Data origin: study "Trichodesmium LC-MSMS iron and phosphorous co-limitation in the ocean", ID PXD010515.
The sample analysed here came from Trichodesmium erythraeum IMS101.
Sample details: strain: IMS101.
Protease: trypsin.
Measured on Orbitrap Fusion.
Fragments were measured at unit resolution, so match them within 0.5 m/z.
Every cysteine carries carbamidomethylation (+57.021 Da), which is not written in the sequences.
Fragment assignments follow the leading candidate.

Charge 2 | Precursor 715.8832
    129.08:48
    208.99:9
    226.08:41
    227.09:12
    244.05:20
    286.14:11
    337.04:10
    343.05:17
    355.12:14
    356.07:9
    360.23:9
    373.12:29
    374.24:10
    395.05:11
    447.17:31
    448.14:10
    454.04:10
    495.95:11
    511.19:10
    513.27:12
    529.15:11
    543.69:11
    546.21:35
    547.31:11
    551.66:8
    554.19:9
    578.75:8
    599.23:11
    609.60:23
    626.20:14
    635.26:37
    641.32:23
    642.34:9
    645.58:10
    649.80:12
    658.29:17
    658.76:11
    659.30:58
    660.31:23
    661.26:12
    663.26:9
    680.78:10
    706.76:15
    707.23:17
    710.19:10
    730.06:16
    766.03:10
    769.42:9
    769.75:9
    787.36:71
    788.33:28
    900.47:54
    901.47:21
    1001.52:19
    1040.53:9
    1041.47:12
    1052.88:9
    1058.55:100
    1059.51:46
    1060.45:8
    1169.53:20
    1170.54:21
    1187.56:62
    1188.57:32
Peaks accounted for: 360.23 is y3+ +NAR, 447.17 is y4+ +S, 546.21 is y5+ +V, 659.30 is y6+ +I, 787.36 is y7+ +Q, 900.47 is y8+ +L, 1001.52 is y9+ +T, 1058.55 is y10+ +G, 1187.56 is y11+ +E, 658.29 is y12++ +K, 244.05 is b2+ +DK, 373.12 is b3+ +E, 641.32 is y6-H2O+, 1040.53 is y10-H2O+, 1041.47 is y10-NH3+, 1169.53 is y11-H2O+, 1170.54 is y11-NH3+, 226.08 is b2-H2O+, 355.12 is b3-H2O+, 626.20 is b6-H2O+, 706.76 is precursor-H2O++, 374.24 is b3+ iso1, 448.14 is y4+ iso1, 547.31 is y5+ iso1, 660.31 is y6+ iso1, 788.33 is y7+ iso1, 901.47 is y8+ iso1, 1059.51 is y10+ iso1, 1188.57 is y11+ iso1
Best match: DKEGTLQIVSNAR (99%)
Formula: C59H103N19O22; Error: -0.5 ppm; Bonds covered: 10 of 12; Protein: Anti-sigma-factor antagonist (STAS) domain protein (Tery_2311, Q112N9); Location: 26-38; Species: Trichodesmium erythraeum; Residues whose order the peaks leave open: N11-R13